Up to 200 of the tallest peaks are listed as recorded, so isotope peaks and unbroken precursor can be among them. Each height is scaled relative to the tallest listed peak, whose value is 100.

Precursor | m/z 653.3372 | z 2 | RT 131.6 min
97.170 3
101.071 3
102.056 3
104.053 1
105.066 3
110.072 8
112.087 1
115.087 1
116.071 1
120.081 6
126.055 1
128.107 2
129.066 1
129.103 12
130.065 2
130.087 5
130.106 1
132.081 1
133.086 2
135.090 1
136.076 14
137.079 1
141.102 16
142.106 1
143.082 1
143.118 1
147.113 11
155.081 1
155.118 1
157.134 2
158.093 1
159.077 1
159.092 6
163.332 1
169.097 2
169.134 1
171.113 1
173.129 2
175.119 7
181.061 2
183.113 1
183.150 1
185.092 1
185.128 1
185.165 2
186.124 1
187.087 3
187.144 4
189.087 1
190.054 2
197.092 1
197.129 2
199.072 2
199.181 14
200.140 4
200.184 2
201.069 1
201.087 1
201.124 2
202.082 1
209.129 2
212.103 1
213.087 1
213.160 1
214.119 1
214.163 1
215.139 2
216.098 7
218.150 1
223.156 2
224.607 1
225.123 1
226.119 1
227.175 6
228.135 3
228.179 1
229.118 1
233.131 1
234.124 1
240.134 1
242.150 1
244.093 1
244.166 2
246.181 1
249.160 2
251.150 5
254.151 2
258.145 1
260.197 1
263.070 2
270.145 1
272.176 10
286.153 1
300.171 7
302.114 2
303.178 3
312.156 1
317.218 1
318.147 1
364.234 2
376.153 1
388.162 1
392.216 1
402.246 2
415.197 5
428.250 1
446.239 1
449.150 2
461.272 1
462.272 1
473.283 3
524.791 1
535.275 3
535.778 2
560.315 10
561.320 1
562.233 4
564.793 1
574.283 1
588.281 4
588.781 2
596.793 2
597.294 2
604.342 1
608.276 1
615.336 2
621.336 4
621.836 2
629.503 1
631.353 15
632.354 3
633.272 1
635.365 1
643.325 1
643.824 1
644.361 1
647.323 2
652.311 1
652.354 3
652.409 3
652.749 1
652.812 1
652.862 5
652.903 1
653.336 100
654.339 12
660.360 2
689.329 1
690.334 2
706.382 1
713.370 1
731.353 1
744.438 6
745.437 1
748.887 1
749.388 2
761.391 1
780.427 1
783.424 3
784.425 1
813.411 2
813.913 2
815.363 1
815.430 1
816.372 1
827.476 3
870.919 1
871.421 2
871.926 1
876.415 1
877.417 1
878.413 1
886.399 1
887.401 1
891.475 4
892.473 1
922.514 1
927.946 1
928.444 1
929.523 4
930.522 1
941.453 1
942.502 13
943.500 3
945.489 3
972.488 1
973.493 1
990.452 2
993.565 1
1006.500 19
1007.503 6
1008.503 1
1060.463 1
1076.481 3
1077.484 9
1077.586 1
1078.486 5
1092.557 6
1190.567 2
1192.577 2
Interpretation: IWDM[+15.9949]LASAVQR (firm, 99%)
Elemental formula: C57H92N16O17S
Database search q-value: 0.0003
Protein match: Golgi pH regulator (GPHR, Q3ZAN1)
Species: Drosophila melanogaster
Precursor neutral mass: 1304.660 Da
Order not fixed by the main ion series: none
Fragment assignments: imm. Q = 101.071, imm. M = 104.053, imm. R-NH3 = 112.087, y1-NH3 = 158.093, imm. W = 159.092, y1 = 175.119, internal SAV-H2O = 240.134, internal SAV = 258.145, a2 = 272.176, y2-NH3 = 286.153, b2 = 300.171, y2 = 303.178, internal DM[+15.9949]L = 376.153, y3 = 402.246, b3 = 415.197, y8++ = 446.239, internal WDM[+15.9949] = 449.150, y4 = 473.283, y5 = 560.315, y5 13C = 561.320, b4 = 562.233, y10-CH4SO++ = 564.793, y10-NH3++ = 588.281, y10-NH3++ 13C = 588.781, y10++ = 596.793, y10++ 13C = 597.294, precursor-CH4SO++ = 621.336, precursor-CH4SO++ 13C = 621.836, y6 = 631.353, y6 13C = 632.354, precursor++ = 653.336, y7 = 744.438, y7 13C = 745.437, y8-CH4SO = 827.476, y8 = 891.475, y8 13C = 892.473, y9-CH4SO = 942.502, y9-CH4SO 13C = 943.500, y9 = 1006.500, y9 13C = 1007.503, y9 13C2 = 1008.503, y10 = 1192.577
Likely co-fragmented peptide: ILSNWC[+125.0477]SVQK [z=2] - y1 = 147.113, b2 = 227.175, b4 = 428.250, y4 = 461.272, y5 = 689.329, y8 = 1076.481

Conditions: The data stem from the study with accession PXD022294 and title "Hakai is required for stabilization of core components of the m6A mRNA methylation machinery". The sample material stems from Drosophila melanogaster. Experimental condition: strain: S2R+; material: cells; genotype: control knockdown (lacZ dsRNA). Digestion was done with trypsin. For these measurements the instrument was Q Exactive Plus and fragmentation was done by HCD.